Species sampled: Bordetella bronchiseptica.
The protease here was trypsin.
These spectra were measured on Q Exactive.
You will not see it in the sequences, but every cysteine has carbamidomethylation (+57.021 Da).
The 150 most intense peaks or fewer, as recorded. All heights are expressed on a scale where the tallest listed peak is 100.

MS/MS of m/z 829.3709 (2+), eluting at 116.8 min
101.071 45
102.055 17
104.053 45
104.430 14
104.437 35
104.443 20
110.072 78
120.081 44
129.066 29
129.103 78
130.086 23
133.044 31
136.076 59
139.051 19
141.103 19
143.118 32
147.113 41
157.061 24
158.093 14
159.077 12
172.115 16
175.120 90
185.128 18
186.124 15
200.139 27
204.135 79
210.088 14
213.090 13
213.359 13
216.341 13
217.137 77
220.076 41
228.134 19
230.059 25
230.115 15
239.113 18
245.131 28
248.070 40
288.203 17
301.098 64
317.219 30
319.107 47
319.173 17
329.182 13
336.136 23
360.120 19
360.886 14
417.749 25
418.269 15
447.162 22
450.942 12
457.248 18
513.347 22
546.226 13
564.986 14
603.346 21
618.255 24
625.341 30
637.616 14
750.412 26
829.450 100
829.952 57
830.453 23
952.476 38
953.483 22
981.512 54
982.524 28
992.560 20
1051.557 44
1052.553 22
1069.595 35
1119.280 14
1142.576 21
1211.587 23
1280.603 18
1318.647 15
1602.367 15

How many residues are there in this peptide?
15 residues.

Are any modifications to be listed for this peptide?
No, there is none to report.

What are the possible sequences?
CSAQCVSDFNATIGK - confident, 99%

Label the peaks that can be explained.
immonium Q = 101.071; immonium F = 120.081; y1-H2O = 129.103; y1-NH3 = 130.086; a1 = 133.044; y1 = 147.113; y2-H2O = 186.124; y2 = 204.135; a2 = 220.076; b2-H2O = 230.059; b2 = 248.070; b3-H2O = 301.098; y3 = 317.219; b3 = 319.107; y4 = 418.269; b4 = 447.162; y6 = 603.346; y7 = 750.412; y9 = 952.476; y9 isotope = 953.483